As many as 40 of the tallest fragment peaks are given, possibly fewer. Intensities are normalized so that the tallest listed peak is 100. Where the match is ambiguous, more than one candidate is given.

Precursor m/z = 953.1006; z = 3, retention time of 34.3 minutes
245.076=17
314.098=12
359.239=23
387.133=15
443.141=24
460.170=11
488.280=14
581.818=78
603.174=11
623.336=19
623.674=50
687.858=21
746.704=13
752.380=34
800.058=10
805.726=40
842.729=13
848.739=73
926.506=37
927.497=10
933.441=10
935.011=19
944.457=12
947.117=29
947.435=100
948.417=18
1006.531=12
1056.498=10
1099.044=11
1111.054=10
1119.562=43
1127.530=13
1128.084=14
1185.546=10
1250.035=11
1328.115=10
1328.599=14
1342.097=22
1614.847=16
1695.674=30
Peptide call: (-17.03)-QSDEC(+57.02)PC(+57.02)EPLQRPDRFNKEELAR (90%)
Elemental formula: C118H185N37O42S2
Precursor mass error: -4.2 ppm
Share of listed intensity explained: 61%
Cleavages seen: 10 of 22
Neutral mass: 2856.280 Da
Order not fixed by the main ion series: Q1-D3, P6-E8, P9-R12, P13-D14, F16-E19, L21-A22
Assigned peaks:
  359.239 y3
  488.280 y4
  1006.531 y8
  581.818 y9^2
  687.858 y11^2
  935.011 y15^2
  1128.084 y18^2
  848.739 y20^3
  314.098 b3
  443.141 b4
  603.174 b5
  1695.674 b14
  1250.035 b20^2
  1342.097 b22^2
  926.506 y15-17^2
  1119.562 y18-17^2
  947.435 precursor-17^3
  245.076 internal DE
  387.133 internal EC(+57.02)P

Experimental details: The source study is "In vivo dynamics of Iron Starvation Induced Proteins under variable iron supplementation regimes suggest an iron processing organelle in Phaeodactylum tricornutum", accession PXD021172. The sample originates from Phaeodactylum tricornutum. Sample conditions: material: cells. Peptides were produced with trypsin as the protease. Mass spectrometer used: Q Exactive Plus.